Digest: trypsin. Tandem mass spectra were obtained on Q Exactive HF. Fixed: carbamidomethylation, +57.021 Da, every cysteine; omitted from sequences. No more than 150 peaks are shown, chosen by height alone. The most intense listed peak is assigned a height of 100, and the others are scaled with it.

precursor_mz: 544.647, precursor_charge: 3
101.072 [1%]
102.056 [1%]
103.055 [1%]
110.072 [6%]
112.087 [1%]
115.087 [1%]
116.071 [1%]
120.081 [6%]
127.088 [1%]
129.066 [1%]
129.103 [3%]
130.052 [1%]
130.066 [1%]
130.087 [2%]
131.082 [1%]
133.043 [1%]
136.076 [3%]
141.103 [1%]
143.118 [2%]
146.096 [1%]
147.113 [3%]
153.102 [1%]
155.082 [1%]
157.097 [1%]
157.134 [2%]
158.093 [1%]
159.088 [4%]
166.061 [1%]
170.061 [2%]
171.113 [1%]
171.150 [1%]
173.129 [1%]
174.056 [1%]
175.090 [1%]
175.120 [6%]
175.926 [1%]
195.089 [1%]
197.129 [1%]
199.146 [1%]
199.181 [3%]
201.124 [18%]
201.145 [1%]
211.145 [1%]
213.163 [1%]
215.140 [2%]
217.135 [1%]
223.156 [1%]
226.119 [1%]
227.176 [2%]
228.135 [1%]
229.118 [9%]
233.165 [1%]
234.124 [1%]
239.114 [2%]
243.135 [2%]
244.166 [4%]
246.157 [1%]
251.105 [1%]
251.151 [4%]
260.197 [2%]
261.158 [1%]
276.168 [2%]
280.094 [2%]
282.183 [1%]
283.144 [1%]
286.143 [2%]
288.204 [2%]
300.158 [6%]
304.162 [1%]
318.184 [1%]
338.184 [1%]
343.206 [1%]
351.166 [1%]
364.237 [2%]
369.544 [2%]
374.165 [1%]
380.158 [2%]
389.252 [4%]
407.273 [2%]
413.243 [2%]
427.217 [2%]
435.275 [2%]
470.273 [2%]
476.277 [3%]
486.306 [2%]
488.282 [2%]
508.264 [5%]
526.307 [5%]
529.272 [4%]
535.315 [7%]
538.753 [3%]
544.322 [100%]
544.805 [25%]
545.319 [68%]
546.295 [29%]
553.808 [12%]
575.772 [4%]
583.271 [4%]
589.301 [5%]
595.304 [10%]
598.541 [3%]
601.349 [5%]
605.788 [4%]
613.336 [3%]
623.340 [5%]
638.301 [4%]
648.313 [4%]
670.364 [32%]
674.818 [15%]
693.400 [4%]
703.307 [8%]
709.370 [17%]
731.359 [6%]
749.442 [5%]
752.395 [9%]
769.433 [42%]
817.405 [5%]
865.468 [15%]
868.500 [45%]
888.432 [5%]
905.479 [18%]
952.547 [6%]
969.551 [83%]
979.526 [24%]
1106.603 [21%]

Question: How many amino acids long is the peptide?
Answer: Residue count: 15.

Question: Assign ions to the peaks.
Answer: 969.55 y9, 868.50 y8, 769.43 y7, 670.36 y6, 201.12 a2, 553.81 b11^2, 752.40 y7-17, 229.12 b2, 175.12 y1, 300.16 b3, 110.07 immonium H, 601.35 y11-18^2, 526.31 y4, 693.40 y13-18^2, 389.25 y3, 251.15 int LH, 129.10 int VG-28, 613.34 y5, 199.18 int LL-28, 476.28 y9-18^2, 215.14 int LT, 364.24 int LLH, 276.17 y2, 227.18 int LL, 239.11 int HT, 435.28 int ALLH, 413.24 b4, 158.09 y1-17, 197.13 int LT-18, 338.18 int HTV, 223.16 int LH-28, 199.15 int VV, 171.15 int VV-28, 112.09 immonium R-17, 157.10 int VG

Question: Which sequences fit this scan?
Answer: DLALLHTVVGSHLTR, 99%

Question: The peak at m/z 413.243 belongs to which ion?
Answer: m/z 413.243 is due to b4, that is, the first 4 residues (DLAL), charge 1+.